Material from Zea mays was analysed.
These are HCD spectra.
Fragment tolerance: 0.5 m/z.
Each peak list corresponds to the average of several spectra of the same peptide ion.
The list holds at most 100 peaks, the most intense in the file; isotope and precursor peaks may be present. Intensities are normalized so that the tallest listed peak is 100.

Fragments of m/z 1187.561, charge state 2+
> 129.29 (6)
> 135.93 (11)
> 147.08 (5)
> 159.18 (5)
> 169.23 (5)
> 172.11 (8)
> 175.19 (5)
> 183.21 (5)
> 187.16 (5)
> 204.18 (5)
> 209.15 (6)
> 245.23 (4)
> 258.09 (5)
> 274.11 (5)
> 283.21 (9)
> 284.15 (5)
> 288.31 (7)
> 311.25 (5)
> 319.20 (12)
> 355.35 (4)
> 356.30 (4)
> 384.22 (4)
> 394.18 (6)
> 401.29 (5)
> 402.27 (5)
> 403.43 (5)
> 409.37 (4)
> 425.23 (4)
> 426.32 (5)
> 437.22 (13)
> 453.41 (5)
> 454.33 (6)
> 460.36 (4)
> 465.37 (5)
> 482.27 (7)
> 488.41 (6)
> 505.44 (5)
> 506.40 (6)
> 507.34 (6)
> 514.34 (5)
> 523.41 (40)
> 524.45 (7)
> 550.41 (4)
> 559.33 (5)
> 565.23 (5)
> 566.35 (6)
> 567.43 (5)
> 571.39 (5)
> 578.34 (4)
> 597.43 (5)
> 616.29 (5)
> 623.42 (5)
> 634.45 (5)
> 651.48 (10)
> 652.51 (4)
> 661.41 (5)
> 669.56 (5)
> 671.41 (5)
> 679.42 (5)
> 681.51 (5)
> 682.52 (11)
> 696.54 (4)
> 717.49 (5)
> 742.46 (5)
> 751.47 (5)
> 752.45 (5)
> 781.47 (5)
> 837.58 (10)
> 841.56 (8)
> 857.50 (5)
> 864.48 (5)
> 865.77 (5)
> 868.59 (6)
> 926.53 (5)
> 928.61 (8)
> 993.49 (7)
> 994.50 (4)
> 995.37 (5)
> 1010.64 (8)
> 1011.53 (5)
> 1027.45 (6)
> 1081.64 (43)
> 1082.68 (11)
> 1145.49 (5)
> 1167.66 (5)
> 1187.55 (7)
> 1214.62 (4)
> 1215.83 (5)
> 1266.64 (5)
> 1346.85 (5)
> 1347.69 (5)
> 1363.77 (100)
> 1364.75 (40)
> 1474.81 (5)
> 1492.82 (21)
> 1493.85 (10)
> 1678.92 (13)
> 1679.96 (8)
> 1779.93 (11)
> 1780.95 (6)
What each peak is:
y1+: 175.19
y3+: 426.32
y4+: 523.41
y5+: 651.48
y6+: 837.58
y8+: 1081.64
y10+: 1266.64
y11+: 1363.77
y11++: 682.52
y12+: 1492.82
y13+: 1678.92
y14+: 1779.93
b2+: 172.11
b3+: 319.20
b4+: 482.27
b6+: 696.54
b8+: 1011.53
y3-NH3+: 409.37
y4-H2O+: 505.44
y4-NH3+: 506.40
y12-H2O+: 1474.81
b4-NH3+: 465.37
b5-NH3+: 578.34
b6-NH3+: 679.42
b7-H2O+: 864.48
b8-H2O+: 993.49
a4+: 454.33
W immonium: 159.18
y4+ 13C: 524.45
y5+ 13C: 652.51
y8+ 13C: 1082.68
y11+ 13C: 1364.75
y12+ 13C: 1493.85
y13+ 13C: 1679.96
y14+ 13C: 1780.95
Proposed sequence: GNFYLTWEPGQPFWQPHNR
Probability correct: 0.99
Formula: C113H148N30O28
Calculated mass: 2373.1079 Da
Intensity explained: 56%
Cleavages seen: 14 of 18